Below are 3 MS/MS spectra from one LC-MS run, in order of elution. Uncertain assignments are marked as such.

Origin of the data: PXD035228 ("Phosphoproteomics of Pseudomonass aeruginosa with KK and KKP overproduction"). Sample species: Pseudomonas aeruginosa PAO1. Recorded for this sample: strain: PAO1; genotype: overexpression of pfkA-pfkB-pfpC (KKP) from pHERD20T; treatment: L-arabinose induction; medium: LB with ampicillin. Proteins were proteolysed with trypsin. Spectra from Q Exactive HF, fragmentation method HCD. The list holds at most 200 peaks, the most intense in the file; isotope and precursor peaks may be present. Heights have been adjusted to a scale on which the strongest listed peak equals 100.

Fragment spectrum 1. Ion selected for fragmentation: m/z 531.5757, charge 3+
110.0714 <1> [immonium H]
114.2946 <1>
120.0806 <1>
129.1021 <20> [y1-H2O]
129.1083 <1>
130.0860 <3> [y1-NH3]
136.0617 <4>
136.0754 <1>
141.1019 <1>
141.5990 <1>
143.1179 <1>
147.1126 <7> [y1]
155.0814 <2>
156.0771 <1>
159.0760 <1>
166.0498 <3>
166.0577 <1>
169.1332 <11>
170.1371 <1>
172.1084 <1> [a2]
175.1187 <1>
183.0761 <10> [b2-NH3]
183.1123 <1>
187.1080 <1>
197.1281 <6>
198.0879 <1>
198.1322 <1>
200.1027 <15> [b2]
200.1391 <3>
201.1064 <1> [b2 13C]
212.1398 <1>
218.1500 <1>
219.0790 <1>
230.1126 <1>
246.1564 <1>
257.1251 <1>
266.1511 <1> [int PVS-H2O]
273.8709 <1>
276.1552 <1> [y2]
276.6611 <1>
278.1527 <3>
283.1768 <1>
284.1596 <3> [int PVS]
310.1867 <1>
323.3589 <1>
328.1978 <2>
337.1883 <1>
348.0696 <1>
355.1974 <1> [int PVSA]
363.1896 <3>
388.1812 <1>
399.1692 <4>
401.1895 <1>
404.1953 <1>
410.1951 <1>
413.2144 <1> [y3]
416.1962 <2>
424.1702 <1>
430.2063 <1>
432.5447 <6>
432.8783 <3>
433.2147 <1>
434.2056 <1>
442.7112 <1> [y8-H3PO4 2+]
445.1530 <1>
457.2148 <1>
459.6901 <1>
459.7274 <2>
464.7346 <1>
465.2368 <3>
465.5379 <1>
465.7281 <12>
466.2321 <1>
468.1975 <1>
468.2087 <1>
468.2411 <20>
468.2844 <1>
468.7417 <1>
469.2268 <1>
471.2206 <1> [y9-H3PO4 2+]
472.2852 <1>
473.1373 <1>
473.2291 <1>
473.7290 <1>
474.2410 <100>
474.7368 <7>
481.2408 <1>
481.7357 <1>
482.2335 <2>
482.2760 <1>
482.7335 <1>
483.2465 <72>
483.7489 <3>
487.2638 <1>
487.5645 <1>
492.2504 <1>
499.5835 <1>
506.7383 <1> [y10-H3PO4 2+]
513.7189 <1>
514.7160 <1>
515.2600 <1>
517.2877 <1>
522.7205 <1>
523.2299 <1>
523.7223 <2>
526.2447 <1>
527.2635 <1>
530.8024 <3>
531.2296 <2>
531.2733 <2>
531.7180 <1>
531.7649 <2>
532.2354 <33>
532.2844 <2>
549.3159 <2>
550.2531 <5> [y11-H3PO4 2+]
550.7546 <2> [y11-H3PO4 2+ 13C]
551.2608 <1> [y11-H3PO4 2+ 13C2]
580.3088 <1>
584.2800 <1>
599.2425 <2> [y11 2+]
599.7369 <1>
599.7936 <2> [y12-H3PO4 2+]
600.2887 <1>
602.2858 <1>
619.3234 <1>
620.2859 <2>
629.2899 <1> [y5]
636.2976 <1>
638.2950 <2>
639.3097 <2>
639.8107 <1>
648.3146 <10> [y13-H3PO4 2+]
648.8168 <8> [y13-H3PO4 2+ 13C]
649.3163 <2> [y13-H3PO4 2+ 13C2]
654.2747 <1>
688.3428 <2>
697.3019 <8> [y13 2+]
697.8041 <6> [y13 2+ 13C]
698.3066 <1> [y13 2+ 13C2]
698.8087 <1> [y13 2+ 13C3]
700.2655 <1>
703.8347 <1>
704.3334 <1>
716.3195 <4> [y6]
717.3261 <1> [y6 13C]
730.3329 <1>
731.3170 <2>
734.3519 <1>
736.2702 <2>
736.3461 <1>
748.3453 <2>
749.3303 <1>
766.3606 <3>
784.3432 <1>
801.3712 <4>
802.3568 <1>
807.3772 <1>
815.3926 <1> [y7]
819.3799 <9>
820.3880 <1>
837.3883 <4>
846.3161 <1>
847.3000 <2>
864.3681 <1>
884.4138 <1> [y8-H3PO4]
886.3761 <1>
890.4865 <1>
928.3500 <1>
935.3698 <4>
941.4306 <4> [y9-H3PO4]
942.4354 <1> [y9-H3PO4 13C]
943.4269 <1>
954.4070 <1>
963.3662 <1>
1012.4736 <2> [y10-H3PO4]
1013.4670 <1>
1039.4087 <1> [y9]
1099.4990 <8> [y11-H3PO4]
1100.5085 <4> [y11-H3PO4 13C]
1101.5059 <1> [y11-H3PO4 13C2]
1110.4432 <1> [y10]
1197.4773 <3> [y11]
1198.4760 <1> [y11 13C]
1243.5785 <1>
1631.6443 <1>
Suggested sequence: AQPVSAGS[+79.9663]VSSEHEK
Estimated confidence: fairly confident
Also possible: AQPVS[+79.9663]AGSVSSEHEK - doubtful
Too few site-determining ions to place the modification firmly.
Modified residues: phosphorylation on S8
Cleavages seen: 10 of 14
Organism: Pseudomonas aeruginosa
Order taken from the database: A1-Q2, P3-V4, G7-S8, S11-E12

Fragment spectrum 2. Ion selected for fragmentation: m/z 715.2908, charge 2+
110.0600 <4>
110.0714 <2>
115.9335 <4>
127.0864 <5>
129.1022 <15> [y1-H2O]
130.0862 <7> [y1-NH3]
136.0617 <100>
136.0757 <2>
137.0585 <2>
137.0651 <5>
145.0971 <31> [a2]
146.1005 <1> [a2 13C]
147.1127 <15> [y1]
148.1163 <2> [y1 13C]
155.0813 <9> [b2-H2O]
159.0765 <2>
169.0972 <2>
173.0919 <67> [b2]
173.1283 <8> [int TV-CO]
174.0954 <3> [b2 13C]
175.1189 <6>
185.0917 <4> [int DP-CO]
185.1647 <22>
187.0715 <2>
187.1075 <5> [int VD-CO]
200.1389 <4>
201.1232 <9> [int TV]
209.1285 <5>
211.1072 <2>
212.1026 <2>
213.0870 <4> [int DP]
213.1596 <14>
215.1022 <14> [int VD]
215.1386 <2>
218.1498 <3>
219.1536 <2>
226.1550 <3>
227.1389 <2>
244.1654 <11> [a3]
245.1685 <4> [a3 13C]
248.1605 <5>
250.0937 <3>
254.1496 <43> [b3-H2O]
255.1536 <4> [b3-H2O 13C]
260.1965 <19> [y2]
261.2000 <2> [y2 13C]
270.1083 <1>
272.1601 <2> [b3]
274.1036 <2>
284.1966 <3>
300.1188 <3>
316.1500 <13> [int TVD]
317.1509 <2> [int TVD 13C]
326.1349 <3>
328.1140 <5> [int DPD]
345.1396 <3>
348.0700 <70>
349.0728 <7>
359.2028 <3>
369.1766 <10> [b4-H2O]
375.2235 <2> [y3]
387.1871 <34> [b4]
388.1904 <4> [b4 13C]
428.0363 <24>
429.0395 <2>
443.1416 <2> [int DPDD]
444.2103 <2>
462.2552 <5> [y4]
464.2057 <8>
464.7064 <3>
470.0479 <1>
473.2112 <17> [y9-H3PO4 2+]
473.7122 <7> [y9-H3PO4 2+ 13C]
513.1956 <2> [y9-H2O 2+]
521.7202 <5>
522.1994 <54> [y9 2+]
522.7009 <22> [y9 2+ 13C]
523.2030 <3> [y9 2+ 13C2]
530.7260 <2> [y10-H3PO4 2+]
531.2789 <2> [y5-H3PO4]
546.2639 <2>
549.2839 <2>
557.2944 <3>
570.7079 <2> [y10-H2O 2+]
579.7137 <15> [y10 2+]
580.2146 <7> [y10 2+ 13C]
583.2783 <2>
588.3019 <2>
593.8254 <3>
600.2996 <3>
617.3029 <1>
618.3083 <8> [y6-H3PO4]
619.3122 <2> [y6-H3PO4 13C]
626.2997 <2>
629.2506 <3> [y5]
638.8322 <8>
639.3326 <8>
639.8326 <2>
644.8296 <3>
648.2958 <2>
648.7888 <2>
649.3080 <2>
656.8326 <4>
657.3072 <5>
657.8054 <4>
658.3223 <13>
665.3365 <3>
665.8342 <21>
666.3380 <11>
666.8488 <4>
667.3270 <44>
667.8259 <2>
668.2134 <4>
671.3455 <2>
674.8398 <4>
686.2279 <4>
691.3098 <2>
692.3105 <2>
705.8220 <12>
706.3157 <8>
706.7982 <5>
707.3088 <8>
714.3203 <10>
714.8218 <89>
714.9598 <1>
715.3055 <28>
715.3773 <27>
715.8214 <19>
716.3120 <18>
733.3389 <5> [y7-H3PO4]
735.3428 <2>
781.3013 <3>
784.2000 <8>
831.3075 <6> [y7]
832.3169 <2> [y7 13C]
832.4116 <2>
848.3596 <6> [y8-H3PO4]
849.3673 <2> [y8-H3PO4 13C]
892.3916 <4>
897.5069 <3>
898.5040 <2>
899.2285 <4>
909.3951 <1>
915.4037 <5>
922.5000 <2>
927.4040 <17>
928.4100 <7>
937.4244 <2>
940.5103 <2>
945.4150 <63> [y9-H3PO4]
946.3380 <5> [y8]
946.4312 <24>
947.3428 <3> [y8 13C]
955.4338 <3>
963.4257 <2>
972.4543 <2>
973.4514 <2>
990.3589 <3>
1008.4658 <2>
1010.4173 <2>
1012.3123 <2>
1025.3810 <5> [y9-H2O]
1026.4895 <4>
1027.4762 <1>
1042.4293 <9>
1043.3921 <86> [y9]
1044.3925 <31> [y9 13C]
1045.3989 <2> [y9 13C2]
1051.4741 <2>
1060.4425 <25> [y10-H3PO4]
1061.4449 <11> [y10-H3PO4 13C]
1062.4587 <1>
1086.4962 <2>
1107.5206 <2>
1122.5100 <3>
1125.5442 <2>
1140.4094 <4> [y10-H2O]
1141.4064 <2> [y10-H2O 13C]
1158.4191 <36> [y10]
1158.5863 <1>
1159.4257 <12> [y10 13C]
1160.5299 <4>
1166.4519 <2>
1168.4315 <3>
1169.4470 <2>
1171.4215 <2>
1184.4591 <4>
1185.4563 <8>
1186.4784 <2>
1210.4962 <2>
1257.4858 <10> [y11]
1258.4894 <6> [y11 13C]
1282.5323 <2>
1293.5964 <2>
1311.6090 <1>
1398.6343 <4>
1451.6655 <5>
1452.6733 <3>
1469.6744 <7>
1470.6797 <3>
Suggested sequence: ATVDPDDSS[+79.9663]SDIK
Estimated confidence: tentative
Also possible: ATVDPDDS[+79.9663]SSDIK - tentative
Too few site-determining ions to place the modification firmly.
Organism: Pseudomonas aeruginosa

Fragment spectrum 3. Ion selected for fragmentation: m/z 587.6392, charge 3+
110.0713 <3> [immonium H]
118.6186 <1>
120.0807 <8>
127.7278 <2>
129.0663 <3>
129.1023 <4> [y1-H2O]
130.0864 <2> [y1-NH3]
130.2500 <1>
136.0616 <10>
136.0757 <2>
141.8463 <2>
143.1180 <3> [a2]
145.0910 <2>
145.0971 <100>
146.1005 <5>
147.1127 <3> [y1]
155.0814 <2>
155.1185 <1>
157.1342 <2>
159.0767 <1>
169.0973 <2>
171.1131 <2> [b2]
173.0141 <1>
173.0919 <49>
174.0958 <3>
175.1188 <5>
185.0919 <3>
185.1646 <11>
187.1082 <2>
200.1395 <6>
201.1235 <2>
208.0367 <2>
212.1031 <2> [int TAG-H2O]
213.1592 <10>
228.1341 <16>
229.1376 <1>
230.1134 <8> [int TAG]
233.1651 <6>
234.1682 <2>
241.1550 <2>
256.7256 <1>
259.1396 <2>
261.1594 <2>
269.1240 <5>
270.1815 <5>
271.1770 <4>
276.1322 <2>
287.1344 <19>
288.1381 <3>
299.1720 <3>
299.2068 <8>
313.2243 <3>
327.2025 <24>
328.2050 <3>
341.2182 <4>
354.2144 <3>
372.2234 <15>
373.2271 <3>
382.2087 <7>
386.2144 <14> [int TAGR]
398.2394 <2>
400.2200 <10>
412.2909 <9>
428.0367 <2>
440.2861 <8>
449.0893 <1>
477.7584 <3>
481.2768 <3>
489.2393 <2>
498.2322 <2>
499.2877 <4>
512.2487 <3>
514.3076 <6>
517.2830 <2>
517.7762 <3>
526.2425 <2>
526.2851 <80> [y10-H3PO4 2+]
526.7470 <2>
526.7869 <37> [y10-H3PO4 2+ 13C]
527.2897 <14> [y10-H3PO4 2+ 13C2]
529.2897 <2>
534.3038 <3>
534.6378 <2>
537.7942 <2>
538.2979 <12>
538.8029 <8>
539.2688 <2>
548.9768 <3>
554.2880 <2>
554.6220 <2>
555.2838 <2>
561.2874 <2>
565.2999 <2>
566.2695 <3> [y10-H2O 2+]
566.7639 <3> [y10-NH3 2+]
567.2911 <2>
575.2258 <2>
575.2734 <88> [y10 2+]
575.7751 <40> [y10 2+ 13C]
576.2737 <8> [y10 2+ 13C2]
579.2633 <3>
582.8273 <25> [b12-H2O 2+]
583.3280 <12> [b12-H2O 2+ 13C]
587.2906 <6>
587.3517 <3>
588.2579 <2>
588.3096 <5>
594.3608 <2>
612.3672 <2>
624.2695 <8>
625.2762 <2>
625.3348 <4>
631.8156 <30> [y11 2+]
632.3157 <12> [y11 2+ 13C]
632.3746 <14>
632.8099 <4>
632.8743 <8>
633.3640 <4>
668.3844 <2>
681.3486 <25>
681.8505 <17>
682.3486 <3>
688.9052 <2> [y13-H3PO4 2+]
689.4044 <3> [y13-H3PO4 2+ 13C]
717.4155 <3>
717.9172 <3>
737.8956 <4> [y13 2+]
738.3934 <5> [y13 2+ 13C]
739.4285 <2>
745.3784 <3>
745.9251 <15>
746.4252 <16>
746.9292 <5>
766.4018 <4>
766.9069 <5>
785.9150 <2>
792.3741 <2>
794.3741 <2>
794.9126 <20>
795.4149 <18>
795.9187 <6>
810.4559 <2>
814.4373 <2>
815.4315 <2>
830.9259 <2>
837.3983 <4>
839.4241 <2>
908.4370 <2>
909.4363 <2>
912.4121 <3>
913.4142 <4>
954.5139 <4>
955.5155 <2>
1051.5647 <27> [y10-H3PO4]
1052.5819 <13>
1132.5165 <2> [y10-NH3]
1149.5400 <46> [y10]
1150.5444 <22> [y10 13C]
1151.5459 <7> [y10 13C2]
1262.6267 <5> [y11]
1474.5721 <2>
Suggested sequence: GIDVLIADTAGRLHT[+79.9663]K via the M+1 peak
Estimated confidence: doubtful
Also possible: GIDVLIADT[+79.9663]AGRLHTK via the M+1 peak - doubtful
Too few site-determining ions to place the modification firmly.